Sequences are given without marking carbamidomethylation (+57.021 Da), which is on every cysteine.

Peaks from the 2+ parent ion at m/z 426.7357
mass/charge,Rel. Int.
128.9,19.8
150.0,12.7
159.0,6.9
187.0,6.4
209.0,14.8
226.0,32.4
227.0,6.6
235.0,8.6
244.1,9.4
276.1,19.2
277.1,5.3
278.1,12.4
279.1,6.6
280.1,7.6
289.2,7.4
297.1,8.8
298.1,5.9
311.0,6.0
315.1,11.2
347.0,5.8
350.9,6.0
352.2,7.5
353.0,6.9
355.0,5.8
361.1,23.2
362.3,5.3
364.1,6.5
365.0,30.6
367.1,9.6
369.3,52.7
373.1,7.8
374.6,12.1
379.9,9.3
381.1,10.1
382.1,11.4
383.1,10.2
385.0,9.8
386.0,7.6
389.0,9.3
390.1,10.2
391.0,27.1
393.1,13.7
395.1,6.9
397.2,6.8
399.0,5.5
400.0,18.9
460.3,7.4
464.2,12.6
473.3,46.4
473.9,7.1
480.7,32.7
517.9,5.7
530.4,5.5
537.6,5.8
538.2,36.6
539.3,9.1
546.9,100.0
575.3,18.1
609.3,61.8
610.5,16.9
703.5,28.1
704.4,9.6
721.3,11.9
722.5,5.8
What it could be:
1. DKALFKM: secure, 99%
Modifications: none; Chemical formula: C39H65N9O10S; Calculated mass: 851.4575 Da; Backbone bonds with an ion: 5 of 6; From protein: SWI/SNF and RSC complexes subunit ssr1 (ssr1, O13788); Location: 338-344; Taxon: Schizosaccharomyces pombe; Measured neutral mass: 851.457 Da; Order not fixed by the main ion series: L4-F5
Annotation: y_1 (150.0); b_2-H2O (226.0); b_2 (244.1); y_2 (278.1); b_3-H2O (297.1); b_3 (315.1); y_6(2+) (369.3); y_4 (538.2); y_4 M+1 (539.3); b_5 (575.3); y_5 (609.3); y_5 M+1 (610.5); b_6 (703.5); b_6 M+1 (704.4)

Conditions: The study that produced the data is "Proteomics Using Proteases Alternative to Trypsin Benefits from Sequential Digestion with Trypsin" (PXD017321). In terms of species, the sample is from Schizosaccharomyces pombe OY26. Sample conditions: strain: oy26; material: whole cell lysate; extract: in-gel digest with AspN. The peptides result from digestion with Asp-N. Spectra were acquired by CID fragmentation; the instrument was LTQ Orbitrap Elite. Fragments were measured at unit resolution, so match them within 0.5 m/z.